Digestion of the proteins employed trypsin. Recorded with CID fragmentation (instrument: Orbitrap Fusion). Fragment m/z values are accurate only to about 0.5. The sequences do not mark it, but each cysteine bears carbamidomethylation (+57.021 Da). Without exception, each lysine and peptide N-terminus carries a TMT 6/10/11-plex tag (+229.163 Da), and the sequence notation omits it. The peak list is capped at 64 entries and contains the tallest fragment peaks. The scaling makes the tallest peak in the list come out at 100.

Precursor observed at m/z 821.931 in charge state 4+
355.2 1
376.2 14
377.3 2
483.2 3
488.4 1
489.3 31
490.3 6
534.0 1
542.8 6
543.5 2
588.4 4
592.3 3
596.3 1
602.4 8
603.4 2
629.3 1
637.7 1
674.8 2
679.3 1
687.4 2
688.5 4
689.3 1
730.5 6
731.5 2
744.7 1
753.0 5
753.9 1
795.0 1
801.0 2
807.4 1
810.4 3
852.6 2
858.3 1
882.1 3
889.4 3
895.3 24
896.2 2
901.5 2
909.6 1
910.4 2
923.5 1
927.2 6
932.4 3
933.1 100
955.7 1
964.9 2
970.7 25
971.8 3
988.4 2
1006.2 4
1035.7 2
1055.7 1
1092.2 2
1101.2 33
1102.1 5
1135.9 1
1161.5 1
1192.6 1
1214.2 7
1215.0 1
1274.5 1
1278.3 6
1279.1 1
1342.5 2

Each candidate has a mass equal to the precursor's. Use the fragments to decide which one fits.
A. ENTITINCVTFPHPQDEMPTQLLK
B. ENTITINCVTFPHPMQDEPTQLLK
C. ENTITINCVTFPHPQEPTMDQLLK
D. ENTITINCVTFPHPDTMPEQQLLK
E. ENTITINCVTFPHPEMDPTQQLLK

Choice D (ENTITINCVTFPHPDTMPEQQLLK). Matches among the b and y ions: 19 for A, 19 for B, 20 for C, 24 for D and 21 for E.

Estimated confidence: very strong, 99%
Ion assignments: [(1101.2, "b17++"), (489.3, "y2+"), (970.7, "y6-NH3+ or y23-NH3+++"), (895.3, "b21+++"), (376.2, "y1+"), (602.4, "y3+"), (1214.2, "b19++"), (1278.3, "b20++"), (542.8, "y7++"), (490.3, "y2+ M+1"), (730.5, "y4+"), (1006.2, "y15++"), (810.4, "b12++"), (882.1, "y13++"), (731.5, "y4+ M+1"), (603.4, "y3+ M+1"), (377.3, "y1+ M+1")]